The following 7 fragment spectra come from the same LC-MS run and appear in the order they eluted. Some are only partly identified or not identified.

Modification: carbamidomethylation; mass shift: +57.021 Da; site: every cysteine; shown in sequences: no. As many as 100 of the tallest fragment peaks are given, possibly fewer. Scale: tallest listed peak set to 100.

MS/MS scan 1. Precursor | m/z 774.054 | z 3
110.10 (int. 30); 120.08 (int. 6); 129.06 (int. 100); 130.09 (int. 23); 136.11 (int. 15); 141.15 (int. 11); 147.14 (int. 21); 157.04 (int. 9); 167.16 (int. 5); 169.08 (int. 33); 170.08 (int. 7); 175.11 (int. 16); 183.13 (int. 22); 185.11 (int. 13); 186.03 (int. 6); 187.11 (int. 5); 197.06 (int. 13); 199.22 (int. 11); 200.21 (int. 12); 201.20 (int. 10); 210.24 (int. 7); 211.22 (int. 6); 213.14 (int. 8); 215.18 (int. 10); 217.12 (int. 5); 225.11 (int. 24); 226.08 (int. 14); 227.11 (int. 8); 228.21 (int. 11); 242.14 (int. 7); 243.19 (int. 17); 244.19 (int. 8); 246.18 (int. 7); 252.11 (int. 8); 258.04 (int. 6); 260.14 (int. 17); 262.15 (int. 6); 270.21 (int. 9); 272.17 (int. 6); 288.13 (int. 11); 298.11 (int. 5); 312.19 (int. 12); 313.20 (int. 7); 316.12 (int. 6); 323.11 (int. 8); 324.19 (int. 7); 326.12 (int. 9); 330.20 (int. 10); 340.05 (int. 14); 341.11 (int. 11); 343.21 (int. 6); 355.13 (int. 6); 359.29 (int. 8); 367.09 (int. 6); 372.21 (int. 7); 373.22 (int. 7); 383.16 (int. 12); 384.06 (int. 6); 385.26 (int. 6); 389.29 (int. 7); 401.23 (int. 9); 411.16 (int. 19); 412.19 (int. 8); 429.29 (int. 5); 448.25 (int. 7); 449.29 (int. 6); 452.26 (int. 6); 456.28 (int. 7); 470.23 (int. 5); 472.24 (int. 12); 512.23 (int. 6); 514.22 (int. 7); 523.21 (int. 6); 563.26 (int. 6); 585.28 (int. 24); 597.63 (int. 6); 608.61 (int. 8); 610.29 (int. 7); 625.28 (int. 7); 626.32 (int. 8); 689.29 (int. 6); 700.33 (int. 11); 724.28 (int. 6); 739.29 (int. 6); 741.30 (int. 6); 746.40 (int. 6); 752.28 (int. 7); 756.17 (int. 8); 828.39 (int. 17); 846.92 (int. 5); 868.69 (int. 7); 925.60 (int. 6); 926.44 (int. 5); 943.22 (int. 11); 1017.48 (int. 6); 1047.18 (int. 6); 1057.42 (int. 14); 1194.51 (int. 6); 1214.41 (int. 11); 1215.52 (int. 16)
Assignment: KVLESAIANAEHNDGADIDD(-h2o)LK (0.60); else KVLESAIANAEHNDGADID(-h2o)DLK (0.25)
The fragments leave the site open.
Fragment ions for the first candidate: {"129.06": "y1-H2O", "110.10": "immonium H", "585.28": "y5", "147.14": "y1", "828.39": "y8", "243.19": "y2-NH3", "260.14": "y2", "1057.42": "y10", "472.24": "y4", "200.21": "a2", "700.33": "y6", "228.21": "b2", "610.29": "b6-H2O", "242.14": "y2-H2O", "452.26": "b4-H2O", "1194.51": "y11", "1047.18": "y20(2+)", "846.92": "y16(2+)", "470.23": "b4"}

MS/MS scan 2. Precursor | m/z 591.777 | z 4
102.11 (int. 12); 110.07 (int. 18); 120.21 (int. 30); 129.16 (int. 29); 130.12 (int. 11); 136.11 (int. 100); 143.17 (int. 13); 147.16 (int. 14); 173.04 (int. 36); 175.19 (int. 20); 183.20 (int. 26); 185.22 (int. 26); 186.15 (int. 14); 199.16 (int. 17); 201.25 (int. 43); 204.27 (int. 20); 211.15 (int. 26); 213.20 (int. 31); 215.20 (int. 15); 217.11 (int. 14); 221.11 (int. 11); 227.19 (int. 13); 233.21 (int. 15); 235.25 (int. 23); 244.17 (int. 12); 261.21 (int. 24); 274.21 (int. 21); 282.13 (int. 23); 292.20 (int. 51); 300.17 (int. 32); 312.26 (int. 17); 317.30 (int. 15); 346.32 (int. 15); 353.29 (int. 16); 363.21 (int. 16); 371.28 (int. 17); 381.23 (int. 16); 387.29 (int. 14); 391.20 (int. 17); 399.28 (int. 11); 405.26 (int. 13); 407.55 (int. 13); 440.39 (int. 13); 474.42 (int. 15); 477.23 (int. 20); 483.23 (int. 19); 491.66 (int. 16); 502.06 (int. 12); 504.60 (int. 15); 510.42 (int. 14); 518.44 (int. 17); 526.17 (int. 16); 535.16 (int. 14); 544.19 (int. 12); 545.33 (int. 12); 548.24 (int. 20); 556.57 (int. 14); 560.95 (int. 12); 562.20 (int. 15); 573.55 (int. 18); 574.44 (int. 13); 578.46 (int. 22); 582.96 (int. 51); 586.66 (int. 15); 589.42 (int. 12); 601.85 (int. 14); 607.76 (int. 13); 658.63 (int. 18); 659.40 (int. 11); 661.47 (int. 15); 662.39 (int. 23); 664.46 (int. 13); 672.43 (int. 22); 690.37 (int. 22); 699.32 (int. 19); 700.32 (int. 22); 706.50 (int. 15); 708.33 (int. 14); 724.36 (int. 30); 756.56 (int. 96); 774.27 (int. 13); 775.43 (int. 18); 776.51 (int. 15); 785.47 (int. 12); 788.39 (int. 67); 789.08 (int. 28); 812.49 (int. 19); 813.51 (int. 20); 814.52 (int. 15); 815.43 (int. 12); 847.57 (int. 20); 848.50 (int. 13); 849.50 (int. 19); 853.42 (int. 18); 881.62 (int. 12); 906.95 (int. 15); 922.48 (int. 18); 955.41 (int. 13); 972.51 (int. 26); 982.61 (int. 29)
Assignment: AGYVPDSVPLEHHM(ox)FGM(diox)MLGK (0.55); else AGYVPDSVPLEHHM(ox)FGMM(diox)LGK (0.30)
The fragments leave the site open.
Fragment ions for the first candidate: {"136.11": "immonium Y", "788.39": "y13(2+)", "292.20": "b3", "120.21": "immonium F", "129.16": "b2 or y1-H2O", "690.37": "b7", "274.21": "b3-H2O", "204.27": "y2", "110.07": "immonium H", "775.43": "b14(2+)", "391.20": "b4", "317.30": "y3", "147.16": "y1", "881.62": "y15(2+)"}

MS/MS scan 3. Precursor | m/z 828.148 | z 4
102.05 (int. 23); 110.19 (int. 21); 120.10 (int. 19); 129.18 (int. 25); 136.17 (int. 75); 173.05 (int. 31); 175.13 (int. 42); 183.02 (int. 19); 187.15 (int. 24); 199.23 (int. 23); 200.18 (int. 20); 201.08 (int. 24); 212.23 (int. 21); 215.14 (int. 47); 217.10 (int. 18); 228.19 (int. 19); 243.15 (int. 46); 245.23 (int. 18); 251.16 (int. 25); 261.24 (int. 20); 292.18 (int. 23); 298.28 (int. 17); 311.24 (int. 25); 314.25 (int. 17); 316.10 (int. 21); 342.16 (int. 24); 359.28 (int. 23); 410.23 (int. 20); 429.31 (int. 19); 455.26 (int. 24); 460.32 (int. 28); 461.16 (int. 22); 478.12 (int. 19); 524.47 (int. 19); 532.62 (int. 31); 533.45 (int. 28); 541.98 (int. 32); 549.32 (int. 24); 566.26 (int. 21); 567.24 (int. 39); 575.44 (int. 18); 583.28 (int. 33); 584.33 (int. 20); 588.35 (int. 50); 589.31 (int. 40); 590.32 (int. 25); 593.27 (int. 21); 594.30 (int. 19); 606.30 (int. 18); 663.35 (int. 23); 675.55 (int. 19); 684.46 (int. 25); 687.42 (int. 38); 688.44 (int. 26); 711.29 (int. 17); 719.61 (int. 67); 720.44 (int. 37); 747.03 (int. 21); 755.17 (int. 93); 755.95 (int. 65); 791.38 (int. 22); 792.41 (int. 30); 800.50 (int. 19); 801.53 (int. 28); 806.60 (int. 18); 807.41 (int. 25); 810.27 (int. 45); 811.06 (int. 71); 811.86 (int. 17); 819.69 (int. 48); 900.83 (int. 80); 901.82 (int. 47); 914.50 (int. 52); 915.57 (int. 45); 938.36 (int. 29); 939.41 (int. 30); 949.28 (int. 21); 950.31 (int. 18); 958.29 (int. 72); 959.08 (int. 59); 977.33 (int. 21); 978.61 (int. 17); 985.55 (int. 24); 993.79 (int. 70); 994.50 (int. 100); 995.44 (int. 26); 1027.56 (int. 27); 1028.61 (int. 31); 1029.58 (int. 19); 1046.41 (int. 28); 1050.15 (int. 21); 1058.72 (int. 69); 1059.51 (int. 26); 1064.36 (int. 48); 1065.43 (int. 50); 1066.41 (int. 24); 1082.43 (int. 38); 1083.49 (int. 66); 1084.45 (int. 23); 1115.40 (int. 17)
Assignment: ELGEHN(deam)GAEGSLEADYQAASDHLNLVQTALR (0.85); else ELGEHNGAEGSLEADYQAASDHLN(deam)LVQTALR (0.05)
The fragments leave the site open.
Fragment ions for the first candidate: {"900.83": "y16(2+)", "136.17": "immonium Y", "958.29": "y17(2+)", "993.79": "y18(2+)", "719.61": "y13(2+)", "914.50": "y8", "588.35": "y5", "215.14": "a2", "243.15": "b2", "175.13": "y1", "687.42": "y6", "1082.43": "b11", "541.98": "b11(2+)", "938.36": "b9", "460.32": "y4", "1027.56": "y9", "102.05": "a1", "359.28": "y3", "791.38": "b8-H2O or y22(3+)", "977.33": "b10-H2O", "110.19": "immonium H", "566.26": "b5", "800.50": "y7", "429.31": "b4"}

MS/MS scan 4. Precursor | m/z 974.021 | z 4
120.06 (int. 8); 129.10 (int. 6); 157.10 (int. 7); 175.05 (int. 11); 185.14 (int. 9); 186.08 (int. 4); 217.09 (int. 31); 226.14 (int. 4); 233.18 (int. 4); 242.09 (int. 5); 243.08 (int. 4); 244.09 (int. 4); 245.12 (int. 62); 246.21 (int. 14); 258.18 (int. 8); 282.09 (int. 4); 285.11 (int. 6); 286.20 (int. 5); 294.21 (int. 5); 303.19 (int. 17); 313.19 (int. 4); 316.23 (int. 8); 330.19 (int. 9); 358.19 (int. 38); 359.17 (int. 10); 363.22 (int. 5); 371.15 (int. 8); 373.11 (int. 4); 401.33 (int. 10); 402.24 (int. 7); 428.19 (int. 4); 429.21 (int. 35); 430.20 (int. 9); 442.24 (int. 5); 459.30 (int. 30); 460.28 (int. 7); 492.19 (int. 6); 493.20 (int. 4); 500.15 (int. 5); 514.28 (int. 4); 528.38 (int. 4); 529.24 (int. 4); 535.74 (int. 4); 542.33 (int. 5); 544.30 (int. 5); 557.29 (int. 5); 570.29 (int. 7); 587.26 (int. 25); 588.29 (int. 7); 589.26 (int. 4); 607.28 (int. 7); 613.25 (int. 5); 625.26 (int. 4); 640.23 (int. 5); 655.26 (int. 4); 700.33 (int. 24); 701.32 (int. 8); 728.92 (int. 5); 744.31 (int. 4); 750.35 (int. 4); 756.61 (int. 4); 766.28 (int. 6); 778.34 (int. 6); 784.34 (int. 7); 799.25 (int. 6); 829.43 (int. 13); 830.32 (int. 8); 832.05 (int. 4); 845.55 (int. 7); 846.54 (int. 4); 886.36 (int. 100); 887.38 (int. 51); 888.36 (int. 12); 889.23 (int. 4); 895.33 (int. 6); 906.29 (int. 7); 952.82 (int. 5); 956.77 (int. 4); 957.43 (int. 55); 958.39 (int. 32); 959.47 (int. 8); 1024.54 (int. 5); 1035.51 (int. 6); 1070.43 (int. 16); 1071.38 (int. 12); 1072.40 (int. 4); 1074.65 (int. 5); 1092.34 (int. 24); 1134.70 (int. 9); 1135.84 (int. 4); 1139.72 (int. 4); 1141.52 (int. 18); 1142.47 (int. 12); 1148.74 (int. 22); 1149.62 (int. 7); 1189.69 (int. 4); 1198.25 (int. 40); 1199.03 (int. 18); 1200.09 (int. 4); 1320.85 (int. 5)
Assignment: FTNEN(deam)GNKPPVSLIVGREDNLVPFIAIAGEIQGVGAR (0.85); else FTNENGN(deam)KPPVSLIVGREDNLVPFIAIAGEIQGVGAR (0.10)
The fragments leave the site open.
Fragment ions for the first candidate: {"886.36": "y9", "957.43": "y10", "887.38": "y9 iso1", "1198.25": "b22(2+)", "958.39": "y10 iso1", "459.30": "y5", "587.26": "y6", "1092.34": "b20(2+)", "700.33": "y7", "1148.74": "b21(2+)", "1141.52": "y12 or y22(2+)", "303.19": "y3", "1070.43": "y11", "829.43": "y8", "1071.38": "y11 iso1", "175.05": "y1", "1134.70": "y33(3+)", "120.06": "immonium F", "701.32": "y7 iso1", "830.32": "y8 iso1", "460.28": "y5 iso1", "588.29": "y6 iso1", "906.29": "b8", "607.28": "b5", "492.19": "b4", "778.34": "b7", "363.22": "b3"}

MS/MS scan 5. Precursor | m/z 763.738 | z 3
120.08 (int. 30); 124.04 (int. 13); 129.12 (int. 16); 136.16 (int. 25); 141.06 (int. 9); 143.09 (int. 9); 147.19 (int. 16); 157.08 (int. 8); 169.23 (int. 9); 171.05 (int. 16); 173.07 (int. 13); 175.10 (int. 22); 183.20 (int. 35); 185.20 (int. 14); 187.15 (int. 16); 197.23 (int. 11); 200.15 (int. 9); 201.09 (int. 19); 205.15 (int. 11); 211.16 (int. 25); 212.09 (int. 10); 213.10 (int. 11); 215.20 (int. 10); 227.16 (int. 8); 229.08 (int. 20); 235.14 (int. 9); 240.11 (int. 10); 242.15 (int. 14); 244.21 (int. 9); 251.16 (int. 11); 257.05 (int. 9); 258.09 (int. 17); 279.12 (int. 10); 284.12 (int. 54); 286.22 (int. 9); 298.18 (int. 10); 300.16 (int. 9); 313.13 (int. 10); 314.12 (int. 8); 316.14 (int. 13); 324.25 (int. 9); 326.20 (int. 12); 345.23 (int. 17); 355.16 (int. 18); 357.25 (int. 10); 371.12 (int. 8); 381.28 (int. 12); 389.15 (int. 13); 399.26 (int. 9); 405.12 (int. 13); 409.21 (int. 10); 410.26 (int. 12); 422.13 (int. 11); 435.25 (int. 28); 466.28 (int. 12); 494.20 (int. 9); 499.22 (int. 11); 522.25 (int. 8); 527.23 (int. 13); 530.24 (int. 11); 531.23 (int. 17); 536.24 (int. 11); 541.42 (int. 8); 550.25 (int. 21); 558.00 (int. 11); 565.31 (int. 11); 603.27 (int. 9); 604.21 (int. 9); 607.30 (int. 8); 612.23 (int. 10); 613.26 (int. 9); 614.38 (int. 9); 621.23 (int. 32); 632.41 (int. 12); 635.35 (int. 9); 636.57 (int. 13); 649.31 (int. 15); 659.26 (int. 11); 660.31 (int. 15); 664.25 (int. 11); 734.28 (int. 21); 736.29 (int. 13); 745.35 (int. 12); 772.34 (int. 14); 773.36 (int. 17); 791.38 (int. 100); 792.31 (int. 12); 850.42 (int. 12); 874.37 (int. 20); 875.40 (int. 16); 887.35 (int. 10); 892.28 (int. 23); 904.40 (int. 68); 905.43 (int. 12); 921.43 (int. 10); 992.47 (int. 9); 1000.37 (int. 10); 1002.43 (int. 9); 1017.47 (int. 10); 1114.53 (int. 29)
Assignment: MFE(me)NITAAPADPILGLADLFR (0.90)
Fragment ions: {"791.38": "y7", "904.40": "y8", "621.23": "y5", "120.08": "immonium F", "1114.53": "y10", "435.25": "y3", "892.28": "b8", "175.10": "y1", "734.28": "y6", "550.25": "y4", "773.36": "y7-H2O", "792.31": "y7 iso1", "905.43": "y8 iso1", "558.00": "y10(2+)", "422.13": "b3", "1017.47": "y9", "887.35": "y8-NH3", "279.12": "b2", "604.21": "y5-NH3", "603.27": "y5-H2O"}

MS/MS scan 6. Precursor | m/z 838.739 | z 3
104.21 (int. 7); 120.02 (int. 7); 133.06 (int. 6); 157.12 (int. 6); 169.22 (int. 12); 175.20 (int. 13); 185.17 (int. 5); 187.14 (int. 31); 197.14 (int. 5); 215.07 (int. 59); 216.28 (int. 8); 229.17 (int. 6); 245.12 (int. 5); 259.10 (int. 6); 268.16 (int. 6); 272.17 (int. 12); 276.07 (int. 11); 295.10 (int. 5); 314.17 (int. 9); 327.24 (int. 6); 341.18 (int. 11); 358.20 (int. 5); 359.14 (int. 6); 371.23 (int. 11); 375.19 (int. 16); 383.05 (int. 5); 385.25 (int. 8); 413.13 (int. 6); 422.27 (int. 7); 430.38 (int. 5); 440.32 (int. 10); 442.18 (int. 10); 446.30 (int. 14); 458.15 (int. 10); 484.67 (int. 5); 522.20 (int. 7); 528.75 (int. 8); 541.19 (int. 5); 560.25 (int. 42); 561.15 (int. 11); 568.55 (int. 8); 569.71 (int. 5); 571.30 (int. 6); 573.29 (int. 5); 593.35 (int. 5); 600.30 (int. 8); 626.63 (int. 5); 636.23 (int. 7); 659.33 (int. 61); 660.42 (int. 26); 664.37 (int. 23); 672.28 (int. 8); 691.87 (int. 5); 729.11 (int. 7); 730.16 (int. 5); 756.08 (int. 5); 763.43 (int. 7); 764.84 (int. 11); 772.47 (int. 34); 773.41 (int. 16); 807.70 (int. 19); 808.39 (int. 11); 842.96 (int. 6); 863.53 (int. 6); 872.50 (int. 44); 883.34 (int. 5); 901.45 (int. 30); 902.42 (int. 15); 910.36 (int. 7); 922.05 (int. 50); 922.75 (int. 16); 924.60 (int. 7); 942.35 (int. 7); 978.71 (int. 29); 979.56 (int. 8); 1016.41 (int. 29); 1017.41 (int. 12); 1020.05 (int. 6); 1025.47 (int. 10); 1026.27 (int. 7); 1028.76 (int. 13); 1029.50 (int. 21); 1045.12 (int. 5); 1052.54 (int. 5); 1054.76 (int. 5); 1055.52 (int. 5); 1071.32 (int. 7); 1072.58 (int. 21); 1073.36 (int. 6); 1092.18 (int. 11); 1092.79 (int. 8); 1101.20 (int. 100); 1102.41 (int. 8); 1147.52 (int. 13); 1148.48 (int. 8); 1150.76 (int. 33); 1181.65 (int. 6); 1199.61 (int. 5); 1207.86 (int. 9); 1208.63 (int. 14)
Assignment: VDVGSTLVESAGETMDEIVNAVTR and a sodium ion in place of a proton (+21.982 Da), position not fixed by the fragments (0.90)
Fragment ions: {"1101.20": "y21(2+)", "659.33": "y6", "215.07": "b2", "922.05": "y17(2+)", "872.50": "y16(2+)", "560.25": "y5", "772.47": "y7", "1150.76": "y22(2+)", "187.14": "a2", "901.45": "y8", "978.71": "y18(2+)", "1016.41": "y9", "660.42": "y6 iso1", "1072.58": "y20(2+)", "807.70": "y15(2+) or b16(2+)", "773.41": "y7 iso1", "375.19": "y3", "902.42": "y8 iso1", "446.30": "y4", "1028.76": "y19(2+)", "175.20": "y1", "1147.52": "y10", "1017.41": "y9 iso1", "561.15": "y5 iso1", "764.84": "y14(2+)", "371.23": "b4", "276.07": "y2", "1092.18": "y21-H2O(2+)", "458.15": "b5", "1207.86": "y23(2+)", "314.17": "b3", "672.28": "b7", "1148.48": "y10 iso1", "259.10": "y2-NH3", "157.12": "y1-H2O", "541.19": "b6-H2O", "197.14": "b2-H2O", "358.20": "y3-NH3"}

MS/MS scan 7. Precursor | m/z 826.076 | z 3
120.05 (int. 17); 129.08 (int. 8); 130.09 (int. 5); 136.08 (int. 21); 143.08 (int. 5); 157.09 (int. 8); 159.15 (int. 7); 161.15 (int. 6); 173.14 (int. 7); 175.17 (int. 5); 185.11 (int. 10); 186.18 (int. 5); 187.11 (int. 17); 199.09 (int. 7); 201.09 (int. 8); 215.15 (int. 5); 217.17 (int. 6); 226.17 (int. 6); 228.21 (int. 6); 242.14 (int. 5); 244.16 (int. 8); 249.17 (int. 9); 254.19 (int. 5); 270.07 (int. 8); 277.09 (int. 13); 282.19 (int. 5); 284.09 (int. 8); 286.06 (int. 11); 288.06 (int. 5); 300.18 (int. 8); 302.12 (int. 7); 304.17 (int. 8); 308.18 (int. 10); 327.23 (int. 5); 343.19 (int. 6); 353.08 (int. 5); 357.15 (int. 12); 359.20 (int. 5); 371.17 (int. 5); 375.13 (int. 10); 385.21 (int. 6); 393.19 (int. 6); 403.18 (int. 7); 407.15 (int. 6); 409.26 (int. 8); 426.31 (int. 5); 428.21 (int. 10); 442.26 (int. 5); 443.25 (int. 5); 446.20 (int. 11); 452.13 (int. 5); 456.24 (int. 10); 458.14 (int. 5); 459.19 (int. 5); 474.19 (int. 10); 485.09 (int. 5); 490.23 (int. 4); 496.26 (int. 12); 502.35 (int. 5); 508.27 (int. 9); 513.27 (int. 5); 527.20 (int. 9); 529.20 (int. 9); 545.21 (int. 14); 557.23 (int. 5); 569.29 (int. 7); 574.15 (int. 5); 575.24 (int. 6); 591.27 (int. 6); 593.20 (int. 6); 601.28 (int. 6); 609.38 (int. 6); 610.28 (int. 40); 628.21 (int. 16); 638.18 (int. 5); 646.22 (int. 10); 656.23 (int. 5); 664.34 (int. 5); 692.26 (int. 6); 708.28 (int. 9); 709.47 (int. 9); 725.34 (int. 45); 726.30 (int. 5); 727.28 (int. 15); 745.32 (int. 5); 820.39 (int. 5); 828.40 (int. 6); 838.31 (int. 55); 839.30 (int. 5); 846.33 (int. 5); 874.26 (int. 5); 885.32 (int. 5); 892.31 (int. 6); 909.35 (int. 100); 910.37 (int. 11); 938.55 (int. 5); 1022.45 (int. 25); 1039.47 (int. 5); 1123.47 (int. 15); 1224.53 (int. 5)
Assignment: not identified

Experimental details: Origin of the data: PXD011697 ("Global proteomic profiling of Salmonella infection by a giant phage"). Derived from Salmonella phage SPN3US. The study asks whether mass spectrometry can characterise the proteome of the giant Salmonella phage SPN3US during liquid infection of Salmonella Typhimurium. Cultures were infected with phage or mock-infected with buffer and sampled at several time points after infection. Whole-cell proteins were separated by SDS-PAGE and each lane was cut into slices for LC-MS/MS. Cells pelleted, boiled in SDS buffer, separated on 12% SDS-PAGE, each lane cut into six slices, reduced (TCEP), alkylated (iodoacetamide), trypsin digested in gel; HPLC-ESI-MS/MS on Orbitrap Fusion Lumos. Conditions of this sample: material: cells; medium: M9CA medium with glucose. Digest: trypsin. Analysis was carried out on Orbitrap Fusion Lumos. Fragment tolerance: 0.5 m/z.